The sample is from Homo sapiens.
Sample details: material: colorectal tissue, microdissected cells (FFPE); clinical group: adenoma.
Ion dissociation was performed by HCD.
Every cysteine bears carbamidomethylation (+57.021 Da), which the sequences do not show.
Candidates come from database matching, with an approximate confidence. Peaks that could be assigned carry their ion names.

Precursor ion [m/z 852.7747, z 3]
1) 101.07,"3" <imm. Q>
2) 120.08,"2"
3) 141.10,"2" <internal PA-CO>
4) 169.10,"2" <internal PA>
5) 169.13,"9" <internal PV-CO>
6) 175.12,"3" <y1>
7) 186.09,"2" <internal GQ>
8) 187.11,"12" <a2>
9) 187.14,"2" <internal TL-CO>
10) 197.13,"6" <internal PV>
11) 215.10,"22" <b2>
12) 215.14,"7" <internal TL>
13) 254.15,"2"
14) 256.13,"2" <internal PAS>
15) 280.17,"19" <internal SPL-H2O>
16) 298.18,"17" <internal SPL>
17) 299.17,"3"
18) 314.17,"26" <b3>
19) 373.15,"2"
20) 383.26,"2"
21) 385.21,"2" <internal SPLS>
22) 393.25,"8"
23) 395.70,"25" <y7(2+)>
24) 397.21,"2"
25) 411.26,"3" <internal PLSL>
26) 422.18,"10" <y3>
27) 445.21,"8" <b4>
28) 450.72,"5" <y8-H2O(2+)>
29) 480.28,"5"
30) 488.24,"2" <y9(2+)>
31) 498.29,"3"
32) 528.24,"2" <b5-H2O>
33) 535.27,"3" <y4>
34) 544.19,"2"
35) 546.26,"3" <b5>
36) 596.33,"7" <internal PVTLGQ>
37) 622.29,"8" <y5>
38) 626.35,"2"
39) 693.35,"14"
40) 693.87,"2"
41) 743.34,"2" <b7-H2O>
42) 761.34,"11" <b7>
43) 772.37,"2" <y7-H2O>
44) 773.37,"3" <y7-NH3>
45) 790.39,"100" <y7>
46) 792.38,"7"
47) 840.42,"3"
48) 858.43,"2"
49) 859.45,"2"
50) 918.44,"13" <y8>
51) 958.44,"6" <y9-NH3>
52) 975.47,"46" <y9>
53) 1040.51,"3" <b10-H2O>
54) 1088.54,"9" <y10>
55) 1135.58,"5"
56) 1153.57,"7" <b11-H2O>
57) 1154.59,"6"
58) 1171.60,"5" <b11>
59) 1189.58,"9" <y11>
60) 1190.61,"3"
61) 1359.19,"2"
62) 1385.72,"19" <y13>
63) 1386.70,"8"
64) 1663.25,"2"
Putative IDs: {"DVVMTQSPLSLPVTLGQPASISCR": "99%"}
Mods: only the fixed ones
Calculated monoisotopic mass: 2555.3087 Da
Intensity explained: 84%
Precursor neutral mass: 2555.302 Da
Order not fixed by the main ion series: D1-V2, Q6-S7, P8-L11, P12-V13, P18-A19, S22-C23